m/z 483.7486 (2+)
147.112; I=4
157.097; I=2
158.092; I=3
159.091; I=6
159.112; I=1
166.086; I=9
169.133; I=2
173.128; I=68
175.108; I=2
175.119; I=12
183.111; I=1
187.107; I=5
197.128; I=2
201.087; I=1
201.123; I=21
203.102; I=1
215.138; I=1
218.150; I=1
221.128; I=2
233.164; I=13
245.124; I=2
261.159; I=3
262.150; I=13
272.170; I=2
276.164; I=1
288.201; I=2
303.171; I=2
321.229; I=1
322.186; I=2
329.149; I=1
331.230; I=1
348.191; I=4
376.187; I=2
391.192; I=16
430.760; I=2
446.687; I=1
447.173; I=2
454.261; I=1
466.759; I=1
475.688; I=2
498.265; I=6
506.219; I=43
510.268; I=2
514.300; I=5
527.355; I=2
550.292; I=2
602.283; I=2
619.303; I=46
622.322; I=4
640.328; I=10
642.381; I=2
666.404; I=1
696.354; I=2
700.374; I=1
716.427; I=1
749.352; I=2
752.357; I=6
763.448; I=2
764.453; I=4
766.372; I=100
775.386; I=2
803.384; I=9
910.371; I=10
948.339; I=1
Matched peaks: 175.119 [y1] | 262.150 [y2] | 391.192 [y3] | 506.219 [y4] | 619.303 [y5] | 766.372 [y6] | 201.123 [b2] | 348.191 [b3] | 158.092 [y1-NH3] | 245.124 [y2-NH3] | 602.283 [y5-NH3] | 749.352 [y6-NH3] | 183.111 [b2-H2O] | 173.128 [a2] | 233.164 [LF-CO internal] | 261.159 [LF internal] | 376.187 [FLD internal]
Peptide candidates:
* SLFLDESR	almost certain, 99%
Formula: C42H67N11O15; Precursor mass error: +0.9 ppm; Explained intensity: 72%; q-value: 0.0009; Protein: RuvB-like 2 (RUVBL2, Q9Y230); Residues: 431-438; Specificity: one end was not made by the enzyme

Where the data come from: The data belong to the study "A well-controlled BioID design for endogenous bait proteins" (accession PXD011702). Organism(s): Homo sapiens. Conditions of this sample: strain: HCT116; material: cells; treatment: doxorubicin and biotin; dose: doxorubicin 1 µM; biotin 50 µM; time: 24 h; medium: McCoy's 5A with dialyzed FBS; extract: streptavidin enrichment of biotinylated proteins. Proteins were cut into peptides with trypsin. For these measurements the instrument was Q Exactive. Processing: isotope clusters collapsed and converted to charge 1; other peaks left as measured.